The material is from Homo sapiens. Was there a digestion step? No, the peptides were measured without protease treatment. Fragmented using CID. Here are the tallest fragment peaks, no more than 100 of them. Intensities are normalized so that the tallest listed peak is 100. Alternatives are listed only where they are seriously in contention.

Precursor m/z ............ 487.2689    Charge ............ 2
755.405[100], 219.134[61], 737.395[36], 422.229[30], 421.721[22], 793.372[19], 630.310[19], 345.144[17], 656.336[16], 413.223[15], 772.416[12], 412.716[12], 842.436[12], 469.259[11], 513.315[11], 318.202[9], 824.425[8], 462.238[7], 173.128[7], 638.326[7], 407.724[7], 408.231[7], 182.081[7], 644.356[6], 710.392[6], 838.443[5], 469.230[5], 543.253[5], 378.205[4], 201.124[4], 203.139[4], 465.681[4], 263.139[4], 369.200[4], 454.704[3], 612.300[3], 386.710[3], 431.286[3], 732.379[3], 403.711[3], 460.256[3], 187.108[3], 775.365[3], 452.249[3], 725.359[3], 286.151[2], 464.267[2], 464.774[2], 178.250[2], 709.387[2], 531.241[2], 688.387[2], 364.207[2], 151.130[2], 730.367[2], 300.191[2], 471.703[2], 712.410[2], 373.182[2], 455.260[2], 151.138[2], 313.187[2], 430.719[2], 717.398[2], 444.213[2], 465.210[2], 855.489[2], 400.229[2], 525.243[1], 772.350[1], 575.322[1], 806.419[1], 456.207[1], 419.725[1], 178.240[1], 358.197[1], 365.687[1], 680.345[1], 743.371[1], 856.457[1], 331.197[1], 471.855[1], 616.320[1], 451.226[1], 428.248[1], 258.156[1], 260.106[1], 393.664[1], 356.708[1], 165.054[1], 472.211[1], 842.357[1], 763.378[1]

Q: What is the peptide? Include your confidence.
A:
  EREGALVSL (confidence 99%)

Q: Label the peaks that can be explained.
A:
| m/z | ion |
|---|---|
| 187.108 | int(VS) |
| 201.124 | y2-H2O |
| 219.134 | y2 |
| 258.156 | a2 |
| 286.151 | b2 |
| 300.191 | y3-H2O |
| 318.202 | y3 |
| 369.200 | b7-H2O++ |
| 378.205 | b7++ |
| 412.716 | b8-H2O++ |
| 421.721 | b8++ |
| 431.286 | y4 |
| 472.211 | b4 |
| 525.243 | b5-H2O |
| 543.253 | b5 |
| 638.326 | b6-H2O |
| 656.336 | b6 |
| 688.387 | y7 |
| 737.395 | b7-H2O |
| 755.405 | b7 |
| 824.425 | b8-H2O |
| 842.436 | b8 |

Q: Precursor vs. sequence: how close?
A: Computed m/z 487.2693, giving -0.8 ppm error.

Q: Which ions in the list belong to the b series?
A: b2, b4, b5, b6, b7 and b8.